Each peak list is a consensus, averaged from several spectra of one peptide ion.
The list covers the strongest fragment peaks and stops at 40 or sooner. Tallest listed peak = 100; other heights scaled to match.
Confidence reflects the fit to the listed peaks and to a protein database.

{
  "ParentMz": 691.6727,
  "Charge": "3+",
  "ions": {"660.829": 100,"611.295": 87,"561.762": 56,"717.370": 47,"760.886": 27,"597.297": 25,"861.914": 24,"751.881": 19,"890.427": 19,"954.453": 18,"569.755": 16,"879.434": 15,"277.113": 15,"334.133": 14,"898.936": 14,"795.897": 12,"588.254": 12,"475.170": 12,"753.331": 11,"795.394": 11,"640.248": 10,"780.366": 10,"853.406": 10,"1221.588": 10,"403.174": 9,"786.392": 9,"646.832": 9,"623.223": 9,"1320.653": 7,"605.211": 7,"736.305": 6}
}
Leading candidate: LTGHSHFVQDVVLSSDGQF
Match confidence: near certain, 99%
Runners-up: -
Chemical formula: C92H137N25O30
Matched intensity: 84%
Peak assignments: 277.113 y_2-NH3, 334.133 y_3-NH3, 403.174 internal LSSD, 561.762 b_10^2, 611.295 b_11^2, 623.223 y_6-NH3, 640.248 y_6, 660.829 b_12^2, 717.370 b_13^2, 736.305 y_7-NH3, 751.881 b_14-H2O^2, 753.331 y_7, 760.886 b_14^2, 780.366 b_7, 795.394 b_15-H2O^2, 795.897 b_15-H2O^2 iso1, 853.406 b_16-NH3^2, 861.914 b_16^2, 879.434 b_8, 890.427 b_17^2, 954.453 b_18^2, 1221.588 b_11, 1320.653 b_12

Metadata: Sample organism: Zea mays. Note that fragmentation was by CID.